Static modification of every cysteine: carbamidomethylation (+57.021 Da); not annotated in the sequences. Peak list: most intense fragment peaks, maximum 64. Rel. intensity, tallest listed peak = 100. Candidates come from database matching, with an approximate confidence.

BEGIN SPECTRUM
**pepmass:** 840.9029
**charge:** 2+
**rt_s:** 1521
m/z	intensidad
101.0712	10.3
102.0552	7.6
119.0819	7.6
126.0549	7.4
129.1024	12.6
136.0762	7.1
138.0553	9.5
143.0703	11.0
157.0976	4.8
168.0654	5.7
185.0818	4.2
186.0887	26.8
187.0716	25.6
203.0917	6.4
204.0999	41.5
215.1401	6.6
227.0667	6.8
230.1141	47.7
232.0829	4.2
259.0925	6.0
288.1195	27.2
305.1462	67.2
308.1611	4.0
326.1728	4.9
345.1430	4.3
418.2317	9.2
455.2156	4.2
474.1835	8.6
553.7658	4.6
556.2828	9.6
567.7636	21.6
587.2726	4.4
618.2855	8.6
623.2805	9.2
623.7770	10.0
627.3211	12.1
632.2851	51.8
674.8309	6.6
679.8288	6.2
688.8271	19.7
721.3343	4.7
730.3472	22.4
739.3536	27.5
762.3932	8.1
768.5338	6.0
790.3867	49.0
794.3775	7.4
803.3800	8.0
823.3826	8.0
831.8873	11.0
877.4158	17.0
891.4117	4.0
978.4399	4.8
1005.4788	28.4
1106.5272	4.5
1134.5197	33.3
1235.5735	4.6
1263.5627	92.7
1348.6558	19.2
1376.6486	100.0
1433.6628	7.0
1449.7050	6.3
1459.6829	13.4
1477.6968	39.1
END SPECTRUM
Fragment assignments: y2 +QG at 204.0999; y3 +T at 305.1462; y4 +I at 418.2317; y8 at 891.4117; b2 +GV at 157.0976; b5 +ENR at 556.2828; b6 +A at 627.3211; b7 +Y at 790.3867; b8 +S at 877.4158; b9 +Q at 1005.4788; b10 +E at 1134.5197; b10 2+ at 567.7636; b11 +E at 1263.5627; b11 2+ at 632.2851; b12 +I at 1376.6486; b12 2+ at 688.8271; b13 +T at 1477.6968; b13 2+ at 739.3536; b14 2+ +Q at 803.3800; y2-H2O at 186.0887; y2-NH3 at 187.0716; y3-NH3 at 288.1195; b11-H2O 2+ at 623.2805; b11-NH3 2+ at 623.7770; b12-H2O 2+ at 679.8288; b13-H2O at 1459.6829; b13-H2O 2+ at 730.3472; b14-H2O 2+ at 794.3775; a2 at 129.1024; a7 at 762.3932; a10 at 1106.5272; a11 at 1235.5735; a12 at 1348.6558; a13 at 1449.7050; precursor-H2O 2+ at 831.8873; int(IT) at 215.1401; int(TQ) at 230.1141; int(EE) at 259.0925; int(SQE) at 345.1430; int(SQEE) at 474.1835; immonium Q at 101.0712; immonium E at 102.0552; immonium Y at 136.0762
What it could be:
#1 GVENRAYSQEEITQG (99%)
PTMs: none; Chemical formula: C69H109N21O28; Calculated mass: 1679.7751 Da; Matched intensity: 88%; Bonds covered: 11 of 14; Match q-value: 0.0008; Taxon: Homo sapiens; Measured neutral mass: 1679.791 Da; Order not fixed by the main ion series: G1-V2, E3-R5

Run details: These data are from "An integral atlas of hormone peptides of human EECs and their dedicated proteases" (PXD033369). Species: Homo sapiens. Sample details: genotype: wild type. Sample preparation did not include digestion with a protease. Instrument | Orbitrap Exploris 480.